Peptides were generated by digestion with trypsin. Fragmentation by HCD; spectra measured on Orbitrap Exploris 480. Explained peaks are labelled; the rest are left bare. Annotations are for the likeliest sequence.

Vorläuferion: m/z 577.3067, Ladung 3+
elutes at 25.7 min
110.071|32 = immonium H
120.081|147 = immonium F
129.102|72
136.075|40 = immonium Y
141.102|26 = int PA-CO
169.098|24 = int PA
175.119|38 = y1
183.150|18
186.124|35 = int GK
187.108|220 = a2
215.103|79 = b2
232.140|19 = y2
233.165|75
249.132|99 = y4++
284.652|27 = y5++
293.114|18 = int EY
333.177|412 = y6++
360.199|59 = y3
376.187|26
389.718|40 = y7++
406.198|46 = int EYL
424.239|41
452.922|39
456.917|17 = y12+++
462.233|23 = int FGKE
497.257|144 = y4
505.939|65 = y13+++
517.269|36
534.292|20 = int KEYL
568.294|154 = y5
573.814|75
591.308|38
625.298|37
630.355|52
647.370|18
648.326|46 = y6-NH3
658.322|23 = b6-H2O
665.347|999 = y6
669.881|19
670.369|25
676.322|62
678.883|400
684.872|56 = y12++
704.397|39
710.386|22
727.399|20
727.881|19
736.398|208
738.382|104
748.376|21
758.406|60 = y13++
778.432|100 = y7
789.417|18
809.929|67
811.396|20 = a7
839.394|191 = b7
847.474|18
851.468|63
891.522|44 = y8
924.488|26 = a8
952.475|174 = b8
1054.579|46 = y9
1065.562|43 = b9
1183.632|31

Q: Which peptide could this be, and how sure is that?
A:
1. DVFGKEYLLPAHQGR (confidence 0.99)